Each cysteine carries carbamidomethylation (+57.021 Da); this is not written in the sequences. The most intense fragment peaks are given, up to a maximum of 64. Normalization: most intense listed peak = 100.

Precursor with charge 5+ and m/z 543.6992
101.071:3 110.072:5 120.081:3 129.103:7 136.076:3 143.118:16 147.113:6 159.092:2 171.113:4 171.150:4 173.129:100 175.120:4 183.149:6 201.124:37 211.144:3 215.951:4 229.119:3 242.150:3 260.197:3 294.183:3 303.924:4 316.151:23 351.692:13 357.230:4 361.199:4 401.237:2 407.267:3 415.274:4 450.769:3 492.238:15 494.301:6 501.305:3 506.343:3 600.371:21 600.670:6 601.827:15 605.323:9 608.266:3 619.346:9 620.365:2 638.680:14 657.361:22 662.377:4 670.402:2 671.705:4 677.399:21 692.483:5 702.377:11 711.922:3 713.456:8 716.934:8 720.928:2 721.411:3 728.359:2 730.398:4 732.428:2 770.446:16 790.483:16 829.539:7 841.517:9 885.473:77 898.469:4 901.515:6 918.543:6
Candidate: RPVLLLHPLGGWTKDDDVPLMWR
Confidence: 90%
Not ruled out: none close
Mods: none; Calculated monoisotopic mass: 2713.4526 Da; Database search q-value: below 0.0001; Taxon: Mus musculus; Observed mass: 2713.460 Da; Residues whose order the peaks leave open: R1-L6, P8-W12, K14-D17
Assigned peaks: 110.072 is imm H | 159.092 is imm W | 175.120 is y(1) | 351.692 is y(5)^2 | 361.199 is y(2) | 415.274 is b(7)^2 | 492.238 is y(3) | 605.323 is y(4) | 638.680 is b(17)^3 | 670.402 is b(12)^2 | 671.705 is b(18)^3 | 692.483 is b(6) | 702.377 is y(5) | 711.922 is b(13)-H2O^2 | 720.928 is b(13)^2 | 829.539 is b(7) | 898.469 is y(7)-H2O
Likely also present: SLDIYSFIK/2 at m/z 543.30, with 147.113 is y(1) | 201.124 is b(2) | 260.197 is y(2) | 316.151 is b(3) | 407.267 is y(3) | 494.301 is y(4) | 657.361 is y(5) | 770.446 is y(6) | 885.473 is y(7)

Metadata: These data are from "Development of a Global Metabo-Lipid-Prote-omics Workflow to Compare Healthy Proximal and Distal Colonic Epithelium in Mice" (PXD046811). This sample is of Mus musculus origin. Sample conditions: genotype: wild type; health: healthy. Enzyme used for proteolysis: trypsin. These are HCD spectra acquired on Q Exactive HF-X.